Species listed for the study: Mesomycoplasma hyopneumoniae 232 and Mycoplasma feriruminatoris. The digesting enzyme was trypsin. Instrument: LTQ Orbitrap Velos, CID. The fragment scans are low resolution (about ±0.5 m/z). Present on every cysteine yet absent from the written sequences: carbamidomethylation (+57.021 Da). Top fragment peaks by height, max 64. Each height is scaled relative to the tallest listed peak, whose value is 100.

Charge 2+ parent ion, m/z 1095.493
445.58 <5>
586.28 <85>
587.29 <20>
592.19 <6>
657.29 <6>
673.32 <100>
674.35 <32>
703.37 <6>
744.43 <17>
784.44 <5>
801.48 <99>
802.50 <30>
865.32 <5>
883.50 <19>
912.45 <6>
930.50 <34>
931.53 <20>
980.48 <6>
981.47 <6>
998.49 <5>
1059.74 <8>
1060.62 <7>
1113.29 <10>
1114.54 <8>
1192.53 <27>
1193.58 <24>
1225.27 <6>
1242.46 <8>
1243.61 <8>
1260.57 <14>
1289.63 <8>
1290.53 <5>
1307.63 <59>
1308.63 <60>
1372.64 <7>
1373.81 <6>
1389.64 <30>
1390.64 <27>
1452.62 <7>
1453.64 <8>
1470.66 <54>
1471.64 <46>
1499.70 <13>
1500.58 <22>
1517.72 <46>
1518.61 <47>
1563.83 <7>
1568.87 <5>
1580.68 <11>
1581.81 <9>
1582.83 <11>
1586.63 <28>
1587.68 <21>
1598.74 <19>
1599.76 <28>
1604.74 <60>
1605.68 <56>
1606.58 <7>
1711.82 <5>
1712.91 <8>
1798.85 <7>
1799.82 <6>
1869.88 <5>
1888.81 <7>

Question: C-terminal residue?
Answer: Arginine, written R.

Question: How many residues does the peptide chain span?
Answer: The peptide has 18 residues.

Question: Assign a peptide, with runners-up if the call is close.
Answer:
#1 VYESLQYDDFEGASPWQR, 99%

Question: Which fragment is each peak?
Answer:
| m/z | ion |
|---|---|
| 586.28 | y4 |
| 673.32 | y5 |
| 744.43 | y6 |
| 801.48 | y7 |
| 930.50 | y8 |
| 1192.53 | y10 |
| 1307.63 | y11 |
| 1470.66 | y12 |
| 1598.74 | y13 |
| 1711.82 | y14 |
| 1798.85 | y15 |
| 883.50 | b7 |
| 998.49 | b8 |
| 1260.57 | b10 |
| 1389.64 | b11 |
| 1517.72 | b13 |
| 1604.74 | b14 |
| 784.44 | y7-NH3 |
| 912.45 | y8-H2O |
| 1289.63 | y11-H2O |
| 1452.62 | y12-H2O |
| 1453.64 | y12-NH3 |
| 1580.68 | y13-H2O |
| 703.37 | b6-NH3 |
| 865.32 | b7-H2O |
| 980.48 | b8-H2O |
| 1242.46 | b10-H2O |
| 1372.64 | b11-NH3 |
| 1499.70 | b13-H2O |
| 1500.58 | b13-NH3 |
| 1586.63 | b14-H2O |
| 1869.88 | b16-H2O |
| 587.29 | y4 13C |
| 674.35 | y5 13C |
| 802.50 | y7 13C |
| 931.53 | y8 13C |
| 1193.58 | y10 13C |
| 1308.63 | y11 13C |
| 1373.81 | b11-NH3 13C |
| 1390.64 | b11 13C |
| 1471.64 | y12 13C |
| 1518.61 | b13 13C |
| 1581.81 | y13-H2O 13C |
| 1605.68 | b14 13C |
| 1799.82 | y15 13C |

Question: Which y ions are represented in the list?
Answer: y4, y5, y6, y7, y8, y10, y11, y12, y13, y14 and y15.

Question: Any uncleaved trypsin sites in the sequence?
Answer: No.

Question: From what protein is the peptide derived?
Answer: Uncharacterized protein (mhp478, Q600H7, Mesomycoplasma hyopneumoniae), residues 430 to 447.

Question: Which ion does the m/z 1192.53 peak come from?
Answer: The identity of the m/z 1192.53 peak is y10: the last 10 residues (DFEGASPWQR), charge 1+.